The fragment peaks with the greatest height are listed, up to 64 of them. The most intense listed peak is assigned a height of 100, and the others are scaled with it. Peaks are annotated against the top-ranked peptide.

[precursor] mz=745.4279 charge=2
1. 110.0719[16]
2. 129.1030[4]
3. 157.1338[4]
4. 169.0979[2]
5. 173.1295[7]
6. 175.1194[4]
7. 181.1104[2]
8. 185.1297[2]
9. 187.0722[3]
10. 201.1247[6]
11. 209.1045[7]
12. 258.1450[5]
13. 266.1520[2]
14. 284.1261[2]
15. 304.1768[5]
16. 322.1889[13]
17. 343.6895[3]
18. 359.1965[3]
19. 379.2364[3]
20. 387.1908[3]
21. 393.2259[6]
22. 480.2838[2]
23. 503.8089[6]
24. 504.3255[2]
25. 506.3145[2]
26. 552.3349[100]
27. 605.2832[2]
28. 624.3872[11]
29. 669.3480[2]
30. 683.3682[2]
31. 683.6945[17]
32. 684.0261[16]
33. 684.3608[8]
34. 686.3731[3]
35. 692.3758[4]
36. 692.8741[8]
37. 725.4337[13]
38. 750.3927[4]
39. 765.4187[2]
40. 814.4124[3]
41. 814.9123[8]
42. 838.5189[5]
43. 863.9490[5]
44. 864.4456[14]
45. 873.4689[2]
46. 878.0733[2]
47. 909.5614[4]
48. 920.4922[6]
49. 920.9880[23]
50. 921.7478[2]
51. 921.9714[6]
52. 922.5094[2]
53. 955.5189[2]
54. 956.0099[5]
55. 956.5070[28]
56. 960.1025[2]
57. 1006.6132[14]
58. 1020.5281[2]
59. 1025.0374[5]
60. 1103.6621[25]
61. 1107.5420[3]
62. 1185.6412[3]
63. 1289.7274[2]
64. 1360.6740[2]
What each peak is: 175.1194 (y1 +R) | 624.3872 (y6) | 725.4337 (y7 +T) | 838.5189 (y8 +I) | 909.5614 (y9 +A) | 1006.6132 (y10 +P) | 503.8089 (y10(2+)) | 1103.6621 (y11 +P) | 552.3349 (y11(2+)) | 1289.7274 (y13 +GE) | 201.1247 (b2 +SL) | 258.1450 (b3 +G) | 387.1908 (b4 +E) | 765.4187 (b8) | 173.1295 (a2) | 359.1965 (a4) | 169.0979 (PA internal) | 187.0722 (GE internal) | 266.1520 (PPA internal) | 284.1261 (GEP internal) | 379.2364 (PPAI internal) | 480.2838 (PPAIT internal)
First choice: SLGEPPAITPAPAIR
Reliability: high
Other candidates: none in contention
Calculated mass: 1488.8300 Da
Cleavages seen: 9 of 14
Protein's organism: Acididesulfobacillus acetoxydans
Neutral mass: 1488.841 Da
Residues the ladder does not order: S1-L2, P10-I14
Likely also present: AIHALVEDQVLEVEPGRNSR/3 at m/z 744.73, with 185.1297 (b2) | 322.1889 (b3) | 393.2259 (b4) | 506.3145 (b5) | 686.3731 (y6)

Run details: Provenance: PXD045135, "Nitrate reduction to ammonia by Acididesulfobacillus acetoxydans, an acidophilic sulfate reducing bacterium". Sample organism: Acididesulfobacillus acetoxydans. Sample details: strain: DSM 29876; material: cells; medium: anoxic basal medium with glycerol and yeast extract; time: mid-exponential phase; treatment: nitrate as electron acceptor (20 mM nitrate). Cleaved with trypsin. Acquisition: HCD on Orbitrap Exploris 480.